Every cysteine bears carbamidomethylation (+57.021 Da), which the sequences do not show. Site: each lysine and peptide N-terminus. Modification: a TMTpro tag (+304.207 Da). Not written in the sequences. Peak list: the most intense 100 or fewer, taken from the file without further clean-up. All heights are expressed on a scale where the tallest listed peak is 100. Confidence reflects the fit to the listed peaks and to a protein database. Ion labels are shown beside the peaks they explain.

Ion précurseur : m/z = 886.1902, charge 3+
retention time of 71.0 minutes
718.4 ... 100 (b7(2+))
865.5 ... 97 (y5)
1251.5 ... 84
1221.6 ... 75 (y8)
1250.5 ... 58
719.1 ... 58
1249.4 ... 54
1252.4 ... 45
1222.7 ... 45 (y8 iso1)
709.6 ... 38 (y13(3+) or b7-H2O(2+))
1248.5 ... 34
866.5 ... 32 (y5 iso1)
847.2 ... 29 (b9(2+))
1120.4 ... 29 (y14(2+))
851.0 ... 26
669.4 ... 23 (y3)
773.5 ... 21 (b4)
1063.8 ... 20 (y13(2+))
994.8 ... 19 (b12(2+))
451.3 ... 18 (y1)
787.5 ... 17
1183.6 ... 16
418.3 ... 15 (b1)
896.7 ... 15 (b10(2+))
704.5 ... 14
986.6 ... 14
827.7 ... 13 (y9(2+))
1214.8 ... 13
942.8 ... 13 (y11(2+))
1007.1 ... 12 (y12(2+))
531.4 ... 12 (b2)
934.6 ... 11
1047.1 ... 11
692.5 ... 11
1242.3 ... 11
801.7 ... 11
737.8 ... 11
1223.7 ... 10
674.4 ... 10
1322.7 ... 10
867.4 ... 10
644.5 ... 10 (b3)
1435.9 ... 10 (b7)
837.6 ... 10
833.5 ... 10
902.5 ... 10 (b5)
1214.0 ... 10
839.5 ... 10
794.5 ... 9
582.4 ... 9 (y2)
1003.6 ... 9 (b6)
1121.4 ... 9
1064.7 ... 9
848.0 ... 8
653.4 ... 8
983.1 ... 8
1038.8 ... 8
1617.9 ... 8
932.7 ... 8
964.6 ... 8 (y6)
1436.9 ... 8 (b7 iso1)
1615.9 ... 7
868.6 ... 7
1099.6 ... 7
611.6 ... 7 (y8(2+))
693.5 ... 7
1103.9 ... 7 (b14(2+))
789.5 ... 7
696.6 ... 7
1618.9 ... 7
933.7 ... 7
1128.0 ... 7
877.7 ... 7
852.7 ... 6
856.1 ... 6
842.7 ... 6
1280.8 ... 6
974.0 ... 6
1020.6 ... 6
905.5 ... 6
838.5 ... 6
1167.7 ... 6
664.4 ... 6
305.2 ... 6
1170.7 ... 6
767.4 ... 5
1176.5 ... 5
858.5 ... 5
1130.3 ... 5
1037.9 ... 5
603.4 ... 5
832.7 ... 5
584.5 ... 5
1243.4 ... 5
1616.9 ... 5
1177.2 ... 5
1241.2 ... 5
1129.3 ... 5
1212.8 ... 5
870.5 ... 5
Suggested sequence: LIIEETKPCVPVSMK
Chance of being right: 0.99
Monoisotopic mass: 2655.5525 Da
Precursor error: -1.4 ppm
Bond coverage: 12 of 14
Neutral mass: 2655.549 Da
Residues the ladder does not order: P8-C9, P11-V12

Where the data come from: Taxonomy: Homo sapiens. Conditions of this sample: material: retina (macular punch inferior to fovea); mixed in multiplex: post-mortem interval 12 h and 18 h, 7 donors; fraction: high pH fraction 33% acetonitrile. The proteins were cleaved with trypsin. Run on Orbitrap Eclipse, fragmented with CID. The fragment scans are low resolution (about ±0.5 m/z).